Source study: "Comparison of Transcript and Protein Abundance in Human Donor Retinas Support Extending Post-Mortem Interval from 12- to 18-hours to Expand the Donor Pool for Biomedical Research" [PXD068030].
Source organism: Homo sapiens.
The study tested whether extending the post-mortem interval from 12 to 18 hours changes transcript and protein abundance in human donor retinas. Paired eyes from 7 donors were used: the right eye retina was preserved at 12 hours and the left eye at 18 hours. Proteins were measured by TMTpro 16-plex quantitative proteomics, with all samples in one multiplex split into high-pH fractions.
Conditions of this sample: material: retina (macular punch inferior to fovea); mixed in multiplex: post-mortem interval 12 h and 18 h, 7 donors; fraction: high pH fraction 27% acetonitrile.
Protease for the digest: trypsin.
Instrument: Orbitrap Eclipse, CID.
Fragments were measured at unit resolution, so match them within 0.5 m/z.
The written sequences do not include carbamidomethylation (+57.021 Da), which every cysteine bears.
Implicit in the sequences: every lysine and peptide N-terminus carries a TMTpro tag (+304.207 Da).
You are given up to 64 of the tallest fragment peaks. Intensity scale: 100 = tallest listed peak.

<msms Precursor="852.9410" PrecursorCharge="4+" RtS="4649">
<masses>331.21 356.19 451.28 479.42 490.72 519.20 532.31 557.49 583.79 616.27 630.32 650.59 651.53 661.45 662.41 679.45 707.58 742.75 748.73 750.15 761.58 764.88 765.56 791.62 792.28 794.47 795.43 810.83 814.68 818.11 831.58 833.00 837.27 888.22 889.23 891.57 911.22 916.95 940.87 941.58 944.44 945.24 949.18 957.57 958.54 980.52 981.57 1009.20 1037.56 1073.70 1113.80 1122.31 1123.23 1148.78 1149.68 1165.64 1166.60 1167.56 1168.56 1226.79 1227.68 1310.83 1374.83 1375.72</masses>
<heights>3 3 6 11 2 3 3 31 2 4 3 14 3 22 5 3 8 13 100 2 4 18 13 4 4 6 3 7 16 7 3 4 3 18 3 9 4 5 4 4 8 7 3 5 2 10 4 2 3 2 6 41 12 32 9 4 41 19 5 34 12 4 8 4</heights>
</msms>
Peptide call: LNFN(deam)GEGEPEELM(ox)VDNWRPAQPLK - 0.98
Mods: deamidation on N4 and oxidation on M13
Elemental formula: C139[13C]14H236N34[15N]4O47S
Monoisotopic mass: 3407.7317 Da
Share of listed intensity explained: 78%
Bond coverage: 19 of 23
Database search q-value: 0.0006
Source protein: Carbonic anhydrase 2 (CA2, P00918)
Protein positions: 228-251
Order not shown by the fragments: L1-N2, G5-E6, P19-A20, P22-L23
Explained peaks:
451.28,y1
479.42,y6 2+
532.31,b2
557.49,y7 2+
650.59,y8 2+
661.45,y3
679.45,b3
707.58,y9 2+
742.75,y16-H2O 3+ or y16-NH3 3+
748.73,y16 3+
764.88,y10 2+
794.47,b4
795.43,b4 13C
814.68,y11 2+
818.11,b12 2+
888.22,y12 2+
891.57,b13 2+
944.44,y13 2+
957.57,y6
958.54,y6 13C
980.52,b6
981.57,b6 13C
1009.20,y14 2+
1037.56,b7
1073.70,y15 2+
1113.80,y7
1122.31,y16 2+
1148.78,b17 2+
1166.60,b8
1167.56,b8 13C
1226.79,b18 2+
1310.83,b20 2+
1374.83,b21 2+